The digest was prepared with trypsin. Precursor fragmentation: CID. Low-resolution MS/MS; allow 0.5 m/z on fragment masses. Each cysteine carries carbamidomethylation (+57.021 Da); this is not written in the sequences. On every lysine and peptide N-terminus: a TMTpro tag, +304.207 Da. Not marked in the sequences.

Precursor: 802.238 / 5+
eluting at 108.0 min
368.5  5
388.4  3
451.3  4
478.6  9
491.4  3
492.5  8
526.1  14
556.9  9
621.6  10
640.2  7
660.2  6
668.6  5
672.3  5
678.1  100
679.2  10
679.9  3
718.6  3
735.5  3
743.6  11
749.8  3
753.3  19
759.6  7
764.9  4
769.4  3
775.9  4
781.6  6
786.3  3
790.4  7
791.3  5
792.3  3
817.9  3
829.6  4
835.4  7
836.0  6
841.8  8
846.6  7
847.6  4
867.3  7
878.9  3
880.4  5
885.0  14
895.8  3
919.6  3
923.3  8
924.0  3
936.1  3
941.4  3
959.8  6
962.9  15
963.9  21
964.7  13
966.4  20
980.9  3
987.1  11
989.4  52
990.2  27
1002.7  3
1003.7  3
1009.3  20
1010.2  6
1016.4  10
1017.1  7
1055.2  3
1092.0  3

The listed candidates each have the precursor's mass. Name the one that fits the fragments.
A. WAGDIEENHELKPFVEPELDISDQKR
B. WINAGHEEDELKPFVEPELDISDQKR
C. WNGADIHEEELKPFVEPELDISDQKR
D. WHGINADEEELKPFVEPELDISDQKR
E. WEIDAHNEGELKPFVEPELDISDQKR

(B)
Per candidate, the matched b and y ions number 20 for A, 26 for B, 19 for C, 21 for D and 20 for E.

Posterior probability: 99%
Marked peaks:
ion	m/z
b1	491.4
b6²⁺	492.5
y6²⁺	526.1
b7²⁺	556.9
b8²⁺ or y13-H2O³⁺	621.6
y3	735.5
b10²⁺	743.6
y10²⁺ or b14-H2O³⁺	753.3
y16³⁺	841.8
b5	846.6
b5+i	847.6
b6-NH3	966.4
y14²⁺	989.4
y20³⁺	1009.3
b12²⁺	1016.4